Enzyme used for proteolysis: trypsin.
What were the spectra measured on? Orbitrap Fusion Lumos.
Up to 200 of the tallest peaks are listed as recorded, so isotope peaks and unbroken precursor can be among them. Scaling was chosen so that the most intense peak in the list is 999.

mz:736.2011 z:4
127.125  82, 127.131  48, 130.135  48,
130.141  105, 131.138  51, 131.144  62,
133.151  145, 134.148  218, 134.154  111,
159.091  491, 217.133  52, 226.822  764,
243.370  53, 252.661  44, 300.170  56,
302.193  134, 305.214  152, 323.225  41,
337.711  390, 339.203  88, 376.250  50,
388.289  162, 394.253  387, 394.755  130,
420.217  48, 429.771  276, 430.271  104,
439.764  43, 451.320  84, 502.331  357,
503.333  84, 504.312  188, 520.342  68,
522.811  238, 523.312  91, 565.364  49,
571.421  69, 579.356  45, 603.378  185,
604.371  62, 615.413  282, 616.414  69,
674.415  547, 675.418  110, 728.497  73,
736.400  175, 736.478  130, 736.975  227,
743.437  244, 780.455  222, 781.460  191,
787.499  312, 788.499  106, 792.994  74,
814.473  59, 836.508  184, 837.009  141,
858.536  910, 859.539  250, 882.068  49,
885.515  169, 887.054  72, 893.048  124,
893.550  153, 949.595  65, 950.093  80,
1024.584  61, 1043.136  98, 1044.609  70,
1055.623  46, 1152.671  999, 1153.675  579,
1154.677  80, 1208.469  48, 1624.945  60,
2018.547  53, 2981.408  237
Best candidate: (+304.21)-AQVALAWLLSK(+304.21)PGIAAPIIGTSR
Estimated probability: 99%
Competing matches: none close
Molecular formula: C124[13C]14H231N31[15N]4O34
Theoretical neutral mass: 2940.7774 Da
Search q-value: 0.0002
Residues whose order the peaks leave open: G13-I14, P17-I19, G20-R23
Interpreted peaks:
* 420.217 = y4
* 743.437 = y7
* 814.473 = y8
* 885.515 = y9
* 1055.623 = y11
* 1152.671 = y12
* 792.994 = y13²⁺
* 836.508 = y14²⁺
* 893.048 = y15²⁺
* 949.595 = y16²⁺
* 376.250 = b1
* 504.312 = b2
* 603.378 = b3
* 674.415 = b4
* 787.499 = b5
* 858.536 = b6
* 1044.609 = b7
* 887.054 = b11-NH3²⁺
* 300.170 = int. WL
* 339.203 = int. PGIA
* 502.331 = int. SK(+304.21)-H2O
* 520.342 = int. SK(+304.21)
* 159.091 = Imm-W
* 305.214 = whole tag
* 127.125 = tag reporter
* 127.131 = tag reporter
* 130.135 = tag reporter
* 130.141 = tag reporter
* 131.138 = tag reporter
* 131.144 = tag reporter
* 133.151 = tag reporter
* 134.148 = tag reporter
* 134.154 = tag reporter
* 503.333 = int. SK(+304.21)-H2O iso1
* 675.418 = b4 iso1
* 788.499 = b5 iso1
* 837.009 = y14²⁺ iso1
* 859.539 = b6 iso1
* 893.550 = y15²⁺ iso1
* 950.093 = y16²⁺ iso1
* 1153.675 = y12 iso1
* 1154.677 = y12 iso2